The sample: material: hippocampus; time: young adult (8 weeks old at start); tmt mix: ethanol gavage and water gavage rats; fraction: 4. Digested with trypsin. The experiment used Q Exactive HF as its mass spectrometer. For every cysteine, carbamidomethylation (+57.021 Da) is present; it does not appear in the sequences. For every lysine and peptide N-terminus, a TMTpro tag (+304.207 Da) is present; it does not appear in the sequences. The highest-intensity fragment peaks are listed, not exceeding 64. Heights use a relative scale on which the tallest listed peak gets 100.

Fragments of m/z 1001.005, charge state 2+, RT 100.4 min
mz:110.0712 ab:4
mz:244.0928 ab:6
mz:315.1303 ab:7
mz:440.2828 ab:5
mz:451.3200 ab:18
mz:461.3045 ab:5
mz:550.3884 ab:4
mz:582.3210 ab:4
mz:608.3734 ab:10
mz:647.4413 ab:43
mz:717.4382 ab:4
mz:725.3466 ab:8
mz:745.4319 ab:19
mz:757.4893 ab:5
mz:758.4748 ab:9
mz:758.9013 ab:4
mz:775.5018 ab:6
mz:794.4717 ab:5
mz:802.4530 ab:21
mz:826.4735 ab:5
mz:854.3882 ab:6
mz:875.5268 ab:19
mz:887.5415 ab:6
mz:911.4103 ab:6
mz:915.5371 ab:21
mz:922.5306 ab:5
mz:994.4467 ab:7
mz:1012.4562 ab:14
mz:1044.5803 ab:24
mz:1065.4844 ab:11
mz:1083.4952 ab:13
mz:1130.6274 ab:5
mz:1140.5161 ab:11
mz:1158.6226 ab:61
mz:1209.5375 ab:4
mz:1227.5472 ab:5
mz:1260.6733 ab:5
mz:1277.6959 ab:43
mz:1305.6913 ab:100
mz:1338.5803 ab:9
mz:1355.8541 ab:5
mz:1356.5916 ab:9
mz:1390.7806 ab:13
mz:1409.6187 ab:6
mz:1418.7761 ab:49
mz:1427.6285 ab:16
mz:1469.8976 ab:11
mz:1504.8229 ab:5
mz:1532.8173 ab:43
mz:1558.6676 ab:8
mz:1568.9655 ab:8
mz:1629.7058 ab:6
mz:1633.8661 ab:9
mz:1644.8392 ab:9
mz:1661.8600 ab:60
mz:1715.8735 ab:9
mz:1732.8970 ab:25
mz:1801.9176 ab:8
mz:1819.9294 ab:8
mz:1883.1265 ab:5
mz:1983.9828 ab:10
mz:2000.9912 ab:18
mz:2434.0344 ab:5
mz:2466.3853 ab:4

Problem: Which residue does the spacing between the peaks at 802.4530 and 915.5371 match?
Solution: A difference of 113.0841 is observed; it matches leucine or isoleucine (L/I), residue mass 113.0841.

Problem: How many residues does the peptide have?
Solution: It has 15 residues.

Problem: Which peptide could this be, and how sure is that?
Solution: GVFHGIENFINEASY
Assignment confidence: high, 99%
Other possibilities: none

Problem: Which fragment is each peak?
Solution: {"b9": 1305.6913, "b8": 1158.6226, "b12": 1661.8600, "b10": 1418.7761, "a9": 1277.6959, "b11": 1532.8173, "b13": 1732.8970, "b7": 1044.5803, "b5": 802.4530, "b6": 915.5371, "b4": 745.4319, "precursor": 2000.9912, "a10": 1390.7806, "b3": 608.3734, "b13-NH3": 1715.8735, "b12-NH3": 1644.8392, "a12": 1633.8661, "b14-H2O": 1801.9176, "b14": 1819.9294, "int. NEA": 315.1303, "int. EN": 244.0928, "a6": 887.5415, "b2": 461.3045, "a11": 1504.8229, "a8": 1130.6274, "a4": 717.4382, "imm. H": 110.0712}

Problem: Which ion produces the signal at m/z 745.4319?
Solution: Identity of m/z 745.4319: b4 - the first 4 residues (GVFH), charge 1+.

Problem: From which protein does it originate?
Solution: Glutamate dehydrogenase 1, mitochondrial (Glud1, P10860), residues 275 to 289.